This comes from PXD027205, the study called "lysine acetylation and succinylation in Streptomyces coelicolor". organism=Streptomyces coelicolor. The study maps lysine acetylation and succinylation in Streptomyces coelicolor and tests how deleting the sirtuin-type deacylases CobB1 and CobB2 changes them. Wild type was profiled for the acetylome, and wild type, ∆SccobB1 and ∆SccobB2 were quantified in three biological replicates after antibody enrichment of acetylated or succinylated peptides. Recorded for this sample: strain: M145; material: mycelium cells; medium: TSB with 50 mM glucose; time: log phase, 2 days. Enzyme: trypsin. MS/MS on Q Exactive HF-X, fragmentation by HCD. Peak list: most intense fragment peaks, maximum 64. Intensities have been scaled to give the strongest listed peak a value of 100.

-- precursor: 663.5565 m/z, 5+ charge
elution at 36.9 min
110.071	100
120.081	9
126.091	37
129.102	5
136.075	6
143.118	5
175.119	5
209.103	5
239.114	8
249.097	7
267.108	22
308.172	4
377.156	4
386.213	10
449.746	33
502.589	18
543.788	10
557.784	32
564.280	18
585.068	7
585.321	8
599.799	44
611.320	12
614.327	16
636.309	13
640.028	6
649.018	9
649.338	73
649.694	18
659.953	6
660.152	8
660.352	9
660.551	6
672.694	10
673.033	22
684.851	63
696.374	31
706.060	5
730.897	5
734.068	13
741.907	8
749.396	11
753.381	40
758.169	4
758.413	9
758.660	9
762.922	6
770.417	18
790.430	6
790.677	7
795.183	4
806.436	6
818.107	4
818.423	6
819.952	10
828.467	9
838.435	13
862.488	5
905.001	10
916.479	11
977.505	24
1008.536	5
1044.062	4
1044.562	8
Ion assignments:
110.071,imm H
649.338,y13^2+
684.851,y14^2+
599.799,y12^2+
753.381,y15^2+
126.091,imm K(ac)-NH3
449.746,y8^2+
557.784,b10^2+
696.374,y21^3+
977.505,b9
267.108,b2
673.033,b19^3+
502.589,y15^3+
564.280,y11^2+
770.417,b15^2+
614.327,b11^2+
838.435,y16^2+
636.309,b6
734.068,y22^3+
611.320,y18^3+
916.479,y18^2+
749.396,b7
819.952,b16^2+
672.694,y20^3+
905.001,b17^2+
386.213,y4
660.352,precursor-NH3^5+ 13C
649.018,y19^3+
660.152,precursor-NH3^5+
239.114,a2
741.907,b14^2+
1044.562,y21^2+ 13C
249.097,b2-H2O
659.953,precursor-H2O^5+
660.551,precursor-NH3^5+ 13C2
209.103,internal HA
143.118,imm K(ac)
175.119,y1
706.060,b20^3+
1008.536,y20^2+
377.156,b3-H2O
1044.062,y21^2+
308.172,internal K(ac)H
Assignment: HEQAGLLLDHLAALGVK(ac)HAVAGGDLNERPGGR
Conf.: firm
Modifications: acetylation on K17; Share of listed intensity explained: 85%; Bonds covered: 19 of 31; Protein: Endonuclease/exonuclease/phosphatase domain-containing protein (SCO2125, Q9S2L9); Residues: 142-173; Measured neutral mass: 3312.746 Da; Order not fixed by the main ion series: H1-E2, Q3-L6, L8-D9, G22-D24, L25-R28, P29-G31